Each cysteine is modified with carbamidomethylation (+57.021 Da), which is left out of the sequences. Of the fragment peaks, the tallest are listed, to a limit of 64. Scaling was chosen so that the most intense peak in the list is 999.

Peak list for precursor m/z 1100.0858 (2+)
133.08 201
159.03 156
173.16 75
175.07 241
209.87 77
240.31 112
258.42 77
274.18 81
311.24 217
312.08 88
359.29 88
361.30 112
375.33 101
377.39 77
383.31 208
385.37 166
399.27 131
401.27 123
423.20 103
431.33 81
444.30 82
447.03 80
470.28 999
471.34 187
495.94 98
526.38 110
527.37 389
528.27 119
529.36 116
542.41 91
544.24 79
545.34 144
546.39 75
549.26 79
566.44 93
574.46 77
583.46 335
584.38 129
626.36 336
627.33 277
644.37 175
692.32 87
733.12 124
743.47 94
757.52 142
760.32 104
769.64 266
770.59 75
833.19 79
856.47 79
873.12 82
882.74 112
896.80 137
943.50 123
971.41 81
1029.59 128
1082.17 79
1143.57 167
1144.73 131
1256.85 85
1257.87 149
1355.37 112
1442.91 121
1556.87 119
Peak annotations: 159.03: imm. W | 175.07: y1 | 240.31: b2-H2O | 258.42: b2 | 274.18: y2 | 444.30: b3 | 470.28: y4 | 471.34: y4 isotope | 527.37: b4-H2O | 528.27: b4-H2O isotope | 545.34: b4 | 566.44: y5-NH3 | 583.46: y5 | 584.38: y5 isotope | 626.36: b5-H2O | 644.37: b5 | 757.52: b6 | 769.64: y6 | 770.59: y6 isotope | 943.50: b8 | 1143.57: y9 | 1144.73: y9 isotope | 1256.85: y10 | 1442.91: y12
Putative peptide: [Carbamyl]-TLWTVLDAIDQMWLPVVR
Match confidence: 90%
Competing matches: none
Error: +0.6 ppm; Share of listed intensity explained: 51%; Cleavages seen: 12 of 17; Protein match: Phosphoglycerate mutase 1 (Pgam1, Q9DBJ1); Residues: 66-83; Taxon: Mus musculus; Observed mass: 2198.157 Da

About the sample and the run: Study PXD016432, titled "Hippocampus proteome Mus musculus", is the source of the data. Sample organism: Mus musculus. The protease used was trypsin. The peptide ions were fragmented by HCD; the mass spectrometer was Orbitrap Fusion ETD. The fragment scans are low resolution (about ±0.5 m/z).